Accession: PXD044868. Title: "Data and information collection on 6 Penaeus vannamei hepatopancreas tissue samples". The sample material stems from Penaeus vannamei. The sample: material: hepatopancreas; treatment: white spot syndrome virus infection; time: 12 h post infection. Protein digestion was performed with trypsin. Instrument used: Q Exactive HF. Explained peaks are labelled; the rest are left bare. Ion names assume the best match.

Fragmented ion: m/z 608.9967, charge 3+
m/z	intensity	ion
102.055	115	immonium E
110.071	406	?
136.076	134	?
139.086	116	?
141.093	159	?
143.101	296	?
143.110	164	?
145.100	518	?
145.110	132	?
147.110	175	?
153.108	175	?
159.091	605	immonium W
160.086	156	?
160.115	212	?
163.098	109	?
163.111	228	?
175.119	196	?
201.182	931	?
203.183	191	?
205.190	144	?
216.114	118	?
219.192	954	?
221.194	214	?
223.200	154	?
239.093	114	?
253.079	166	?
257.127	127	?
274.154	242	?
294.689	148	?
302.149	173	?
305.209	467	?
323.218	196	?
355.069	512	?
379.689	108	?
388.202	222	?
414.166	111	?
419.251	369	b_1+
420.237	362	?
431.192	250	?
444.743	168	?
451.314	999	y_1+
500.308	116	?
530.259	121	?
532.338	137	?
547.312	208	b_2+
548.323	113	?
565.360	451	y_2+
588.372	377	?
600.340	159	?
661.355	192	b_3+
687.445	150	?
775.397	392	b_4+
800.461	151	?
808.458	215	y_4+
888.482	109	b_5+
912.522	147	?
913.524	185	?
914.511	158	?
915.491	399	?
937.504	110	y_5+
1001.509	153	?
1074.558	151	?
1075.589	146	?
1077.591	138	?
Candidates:
1. [iTRAQ8plex]-NQNNLEGWNK[iTRAQ8plex]: 0.99
Formula: C65[13C]14H125N23[15N]2O24
Precursor error: -3.1 ppm
Cleavages seen: 8 of 9